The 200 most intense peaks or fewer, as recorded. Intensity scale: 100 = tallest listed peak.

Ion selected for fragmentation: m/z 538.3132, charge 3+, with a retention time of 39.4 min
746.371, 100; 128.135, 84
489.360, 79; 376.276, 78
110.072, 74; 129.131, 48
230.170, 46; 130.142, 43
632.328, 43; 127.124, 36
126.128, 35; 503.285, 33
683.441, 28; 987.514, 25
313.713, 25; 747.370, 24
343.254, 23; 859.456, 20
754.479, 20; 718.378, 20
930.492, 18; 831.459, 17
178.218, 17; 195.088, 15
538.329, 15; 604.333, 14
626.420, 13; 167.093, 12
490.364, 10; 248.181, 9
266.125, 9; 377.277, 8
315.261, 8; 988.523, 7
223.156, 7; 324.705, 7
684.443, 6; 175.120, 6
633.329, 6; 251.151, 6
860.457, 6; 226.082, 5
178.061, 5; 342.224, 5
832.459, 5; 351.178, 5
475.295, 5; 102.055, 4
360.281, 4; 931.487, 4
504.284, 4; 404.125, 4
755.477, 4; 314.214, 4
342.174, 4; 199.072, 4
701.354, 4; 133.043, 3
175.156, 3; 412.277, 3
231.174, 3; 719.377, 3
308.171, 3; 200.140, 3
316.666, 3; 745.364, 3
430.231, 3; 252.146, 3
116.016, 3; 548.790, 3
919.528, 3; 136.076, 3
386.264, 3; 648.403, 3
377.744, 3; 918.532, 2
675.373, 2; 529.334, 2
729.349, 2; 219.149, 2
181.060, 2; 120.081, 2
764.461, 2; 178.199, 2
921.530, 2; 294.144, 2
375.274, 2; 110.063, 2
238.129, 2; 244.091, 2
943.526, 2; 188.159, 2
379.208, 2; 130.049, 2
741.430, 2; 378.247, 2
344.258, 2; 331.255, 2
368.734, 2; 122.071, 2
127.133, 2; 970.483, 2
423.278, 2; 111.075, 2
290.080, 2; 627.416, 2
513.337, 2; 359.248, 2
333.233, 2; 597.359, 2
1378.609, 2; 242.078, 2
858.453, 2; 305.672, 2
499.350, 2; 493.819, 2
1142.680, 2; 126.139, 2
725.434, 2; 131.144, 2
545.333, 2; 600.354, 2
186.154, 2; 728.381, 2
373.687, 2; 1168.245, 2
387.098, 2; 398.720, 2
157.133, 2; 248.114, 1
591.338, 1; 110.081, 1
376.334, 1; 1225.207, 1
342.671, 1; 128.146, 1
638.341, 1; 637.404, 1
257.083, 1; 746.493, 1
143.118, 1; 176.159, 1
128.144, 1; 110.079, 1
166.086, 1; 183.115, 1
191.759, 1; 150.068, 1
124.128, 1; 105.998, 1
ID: (+229.16)-LC(+57.02)ENIAGHLK(+229.16)
ID confidence: 0.99
Mods: a TMT 6/10/11-plex tag on the N-terminus, carbamidomethylation on C2 and a TMT 6/10/11-plex tag on K10
Chemical formula: C65[13C]8H123N17[15N]2O19S
Monoisotopic mass: 1611.9172 Da
Bonds covered: 9 of 9
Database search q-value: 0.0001
Measured neutral mass: 1611.918 Da
Peaks accounted for:
102.055: E immonium
110.072: H immonium
111.075: H immonium 13C
126.128: tag reporter
127.124: tag reporter
127.133: tag reporter
128.135: tag reporter
129.131: tag reporter
130.142: tag reporter
131.144: tag reporter
133.043: C(cam) immonium
167.093: internal-GH-CO
195.088: internal-GH
223.156: internal-HL-CO
226.082: internal-EN-H2O
230.170: tag ion
231.174: tag ion 13C
244.091: internal-EN
251.151: internal-HL
266.125: internal-AGH
290.080: internal-C(+57.02)E
308.171: internal-GHL
313.713: y(3)++
314.214: y(3)++ 13C
315.261: a(1)+
342.224: y(4)++
343.254: b(1)+
344.258: b(1)+ 13C
359.248: y(1)-NH3+
376.276: y(1)+
377.277: y(1)+ 13C
377.744: y(5)++
378.247: y(5)++ 13C
379.208: internal-IAGH
404.125: internal-C(+57.02)EN
475.295: a(2)+
489.360: y(2)+
490.364: y(2)+ 13C
503.285: b(2)+
604.333: a(3)+
626.420: y(3)+
632.328: b(3)+
633.329: b(3)+ 13C
683.441: y(4)+
684.443: y(4)+ 13C
718.378: a(4)+
719.377: a(4)+ 13C
729.349: b(4)-NH3+
746.371: b(4)+
747.370: b(4)+ 13C
754.479: y(5)+
755.477: y(5)+ 13C
831.459: a(5)+
832.459: a(5)+ 13C
859.456: b(5)+
860.457: b(5)+ 13C
930.492: b(6)+
931.487: b(6)+ 13C
970.483: b(7)-NH3+
987.514: b(7)+
988.523: b(7)+ 13C

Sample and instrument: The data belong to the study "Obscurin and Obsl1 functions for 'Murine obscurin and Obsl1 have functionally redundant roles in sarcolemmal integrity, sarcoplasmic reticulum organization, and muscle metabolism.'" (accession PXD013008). Sample organism: Mus musculus. Experimental condition: run type: fraction series; material: soleus muscle. Enzyme used for proteolysis: trypsin. Acquisition: HCD on LTQ Orbitrap Elite.